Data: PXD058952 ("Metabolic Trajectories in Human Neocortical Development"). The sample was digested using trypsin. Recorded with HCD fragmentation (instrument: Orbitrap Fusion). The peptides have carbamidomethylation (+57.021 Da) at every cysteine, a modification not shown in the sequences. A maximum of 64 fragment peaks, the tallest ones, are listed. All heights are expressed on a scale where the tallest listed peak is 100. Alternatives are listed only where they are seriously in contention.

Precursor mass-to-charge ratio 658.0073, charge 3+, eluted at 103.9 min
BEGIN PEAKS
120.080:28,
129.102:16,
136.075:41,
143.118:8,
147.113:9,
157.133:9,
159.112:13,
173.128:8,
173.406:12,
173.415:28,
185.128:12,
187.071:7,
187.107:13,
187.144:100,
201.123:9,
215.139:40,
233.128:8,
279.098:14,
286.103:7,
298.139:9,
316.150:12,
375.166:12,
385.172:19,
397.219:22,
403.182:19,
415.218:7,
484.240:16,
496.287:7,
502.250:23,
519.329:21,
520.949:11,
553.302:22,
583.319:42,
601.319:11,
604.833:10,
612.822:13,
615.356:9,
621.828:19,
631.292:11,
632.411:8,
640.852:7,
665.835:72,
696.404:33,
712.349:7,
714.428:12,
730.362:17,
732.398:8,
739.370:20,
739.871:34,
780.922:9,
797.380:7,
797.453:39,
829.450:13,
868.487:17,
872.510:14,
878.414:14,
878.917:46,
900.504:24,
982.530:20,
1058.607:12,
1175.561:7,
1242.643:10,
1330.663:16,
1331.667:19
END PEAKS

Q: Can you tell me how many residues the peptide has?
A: The peptide is 18 residues long.

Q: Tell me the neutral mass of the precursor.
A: Subtract 1.00728 from the m/z and multiply the result by 3: 1971.000 Da.

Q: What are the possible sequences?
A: VSDTVVEPYNATLSVHQL (prob. 99%)

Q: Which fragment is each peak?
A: immonium Y = 136.075, a2 = 159.112, b2 = 187.107, internal DTV-18 = 298.139, internal DTV = 316.150, internal PYN = 375.166, b4-18 = 385.172, y3 = 397.219, b4 = 403.182, internal DTVV = 415.218, b5-18 = 484.240, y4 = 496.287, b5 = 502.250, y5 = 583.319, b6 = 601.319, y11-18(2+) = 612.822, y11(2+) = 621.828, y6 = 696.404, b7-18 = 712.349, b7 = 730.362, y7 = 797.453, y8 = 868.487, y9 = 982.530, b11 = 1175.561, y11 = 1242.643

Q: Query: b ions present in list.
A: b2, b4, b5, b6, b7 and b11.